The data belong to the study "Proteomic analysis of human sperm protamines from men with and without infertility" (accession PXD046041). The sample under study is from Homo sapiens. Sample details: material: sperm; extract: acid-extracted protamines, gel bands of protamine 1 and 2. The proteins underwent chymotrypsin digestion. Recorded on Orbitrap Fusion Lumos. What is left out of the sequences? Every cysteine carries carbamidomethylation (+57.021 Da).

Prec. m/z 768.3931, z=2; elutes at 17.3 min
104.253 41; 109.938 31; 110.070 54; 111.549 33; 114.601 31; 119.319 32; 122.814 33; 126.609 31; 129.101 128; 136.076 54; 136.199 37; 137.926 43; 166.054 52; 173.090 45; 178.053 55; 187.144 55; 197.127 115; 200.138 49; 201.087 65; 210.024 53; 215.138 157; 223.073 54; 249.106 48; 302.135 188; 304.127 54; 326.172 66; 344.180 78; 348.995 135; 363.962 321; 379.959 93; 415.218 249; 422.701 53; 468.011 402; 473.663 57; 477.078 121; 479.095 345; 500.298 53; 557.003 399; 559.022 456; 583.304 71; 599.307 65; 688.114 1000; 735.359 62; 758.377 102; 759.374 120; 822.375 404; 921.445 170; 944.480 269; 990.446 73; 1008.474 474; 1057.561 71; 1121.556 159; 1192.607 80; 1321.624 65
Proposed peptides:
* ITEALSVSQERVGM[Oxidation] - 99%
Modifications: oxidation on M14
Calculated mass: 1534.7661 Da
Protein match: Histone H1t (H1-6, P22492)
Species: Homo sapiens
Neutral mass: 1534.772 Da
Specificity: one end was not made by the enzyme
Residues whose order the peaks leave open: I1-T2, S8-V12
Peak annotations: 166.054 is y1 | 187.144 is a2 | 197.127 is b2-H2O | 215.138 is b2 | 223.073 is y2 | 302.135 is TEA internal | 326.172 is b3-H2O | 344.180 is b3 | 415.218 is b4 | 599.307 is b11-NH3++ | 758.377 is y7-CH4SO | 759.374 is precursor-H2O++ | 822.375 is y7 | 921.445 is y8 | 944.480 is y9-CH4SO | 1008.474 is y9 | 1057.561 is y10-CH4SO | 1121.556 is y10 | 1192.607 is y11 | 1321.624 is y12